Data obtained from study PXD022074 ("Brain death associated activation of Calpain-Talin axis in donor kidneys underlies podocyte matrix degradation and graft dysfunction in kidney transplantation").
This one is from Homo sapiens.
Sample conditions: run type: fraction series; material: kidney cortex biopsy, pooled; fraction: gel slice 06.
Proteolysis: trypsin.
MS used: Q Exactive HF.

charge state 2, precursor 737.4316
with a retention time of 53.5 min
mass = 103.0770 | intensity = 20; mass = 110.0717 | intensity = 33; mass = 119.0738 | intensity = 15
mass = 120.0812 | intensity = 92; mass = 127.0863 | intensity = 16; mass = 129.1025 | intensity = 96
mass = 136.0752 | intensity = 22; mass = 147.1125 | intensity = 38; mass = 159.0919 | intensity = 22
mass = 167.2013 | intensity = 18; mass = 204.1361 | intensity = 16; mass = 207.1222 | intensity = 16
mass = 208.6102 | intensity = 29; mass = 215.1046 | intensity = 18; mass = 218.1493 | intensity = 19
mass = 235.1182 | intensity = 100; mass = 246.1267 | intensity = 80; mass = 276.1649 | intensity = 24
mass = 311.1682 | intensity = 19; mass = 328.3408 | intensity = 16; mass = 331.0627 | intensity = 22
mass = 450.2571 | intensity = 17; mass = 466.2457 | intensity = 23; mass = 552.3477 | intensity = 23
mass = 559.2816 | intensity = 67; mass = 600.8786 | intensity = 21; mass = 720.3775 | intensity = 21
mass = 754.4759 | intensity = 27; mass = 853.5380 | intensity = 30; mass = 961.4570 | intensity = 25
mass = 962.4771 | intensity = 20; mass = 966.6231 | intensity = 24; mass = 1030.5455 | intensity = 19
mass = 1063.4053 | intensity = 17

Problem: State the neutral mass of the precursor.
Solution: (m/z − 1.00728) × 2 = 1472.849 Da.

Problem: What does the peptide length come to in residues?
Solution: Number of residues: 13.

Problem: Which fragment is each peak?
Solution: 129.1025 y1-H2O, 246.1267 a2, 147.1125 y1, 110.0717 imm. H, 853.5380 y8, 754.4759 y7, 966.6231 y9, 466.2457 b8^2+, 552.3477 y10^2+, 720.3775 b6, 600.8786 y11^2+, 311.1682 int. VPN, 1030.5455 b9, 218.1493 y2

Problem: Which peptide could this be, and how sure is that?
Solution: C[+57.0215]LPHIVPNVLLAK (prob. 99%)

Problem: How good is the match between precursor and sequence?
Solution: Theoretical m/z 737.4341; mass error -3.5 ppm.

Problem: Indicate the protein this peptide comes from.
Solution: RAB11-binding protein RELCH (RELCH, Q9P260), residues 526 to 538.

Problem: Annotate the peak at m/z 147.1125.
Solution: It is y1 at m/z 147.1125: the last residue (K), charge 1+.